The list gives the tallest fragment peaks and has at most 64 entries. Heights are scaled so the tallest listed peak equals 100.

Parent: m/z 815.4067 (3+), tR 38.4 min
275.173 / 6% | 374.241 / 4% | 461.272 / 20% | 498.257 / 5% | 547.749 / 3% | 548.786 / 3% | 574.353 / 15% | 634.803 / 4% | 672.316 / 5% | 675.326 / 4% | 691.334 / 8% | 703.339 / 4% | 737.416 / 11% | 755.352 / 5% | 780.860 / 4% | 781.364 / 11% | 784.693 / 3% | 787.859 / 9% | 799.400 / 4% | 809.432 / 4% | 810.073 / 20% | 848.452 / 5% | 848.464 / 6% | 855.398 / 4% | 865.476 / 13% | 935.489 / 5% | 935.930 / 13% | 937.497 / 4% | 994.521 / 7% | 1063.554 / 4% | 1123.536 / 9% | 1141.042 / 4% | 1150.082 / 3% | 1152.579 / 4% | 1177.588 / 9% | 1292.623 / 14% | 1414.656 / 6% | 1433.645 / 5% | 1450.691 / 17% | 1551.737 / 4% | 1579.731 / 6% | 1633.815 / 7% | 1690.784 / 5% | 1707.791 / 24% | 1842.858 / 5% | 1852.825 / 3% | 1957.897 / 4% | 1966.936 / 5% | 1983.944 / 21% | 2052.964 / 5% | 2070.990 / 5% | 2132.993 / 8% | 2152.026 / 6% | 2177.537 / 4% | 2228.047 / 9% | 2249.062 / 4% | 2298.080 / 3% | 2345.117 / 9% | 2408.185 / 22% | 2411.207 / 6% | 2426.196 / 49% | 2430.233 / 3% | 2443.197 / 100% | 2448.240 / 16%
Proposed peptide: VVLGDHNLSQNDGTEQYISVQK
Assignment confidence: confident, 99%
Modifications: none
Formula: C104H166N30O38
Error: +0.1 ppm
Explained intensity: 51%
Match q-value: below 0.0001
Source protein: Chymotrypsin-like elastase family member 1 (CELA1, Q28153)
Measured neutral mass: 2443.198 Da
Order not fixed by the main ion series: G4-L8
Annotated peaks: 275.17 is y2+; 374.24 is y3+; 461.27 is y4+; 574.35 is y5+; 675.33 is b13++; 691.33 is y12++; 737.42 is y6+; 755.35 is y13++; 781.36 is b15-H2O++; 848.45 is y7-NH3+; 848.46 is b8+; 865.48 is y7+; 935.49 is b9+; 935.93 is b17++; 994.52 is y8+; 1063.55 is b10+; 1123.54 is y20++; 1141.04 is b21-NH3++; 1152.58 is y10+; 1177.59 is b11+; 1292.62 is b12+; 1433.65 is b14-NH3+; 1450.69 is b14+; 1551.74 is a15+; 1579.73 is b15+; 1690.78 is b16-NH3+; 1707.79 is b16+; 1852.83 is b17-H2O+; 1966.94 is b18-NH3+; 1983.94 is b18+; 2052.96 is b19-H2O+; 2070.99 is b19+; 2132.99 is y19+; 2152.03 is b20-H2O+; 2228.05 is y20-H2O+; 2298.08 is b21+; 2345.12 is y21+

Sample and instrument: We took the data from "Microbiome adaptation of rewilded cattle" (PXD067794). Biological source: Bos taurus. The sample: material: feces; setting: rewilded free-ranging herd, forest and coastal foraging; extract: microbial cell protein, in-gel tryptic digest. Digested with trypsin. Mass spectrometer used: timsTOF Pro.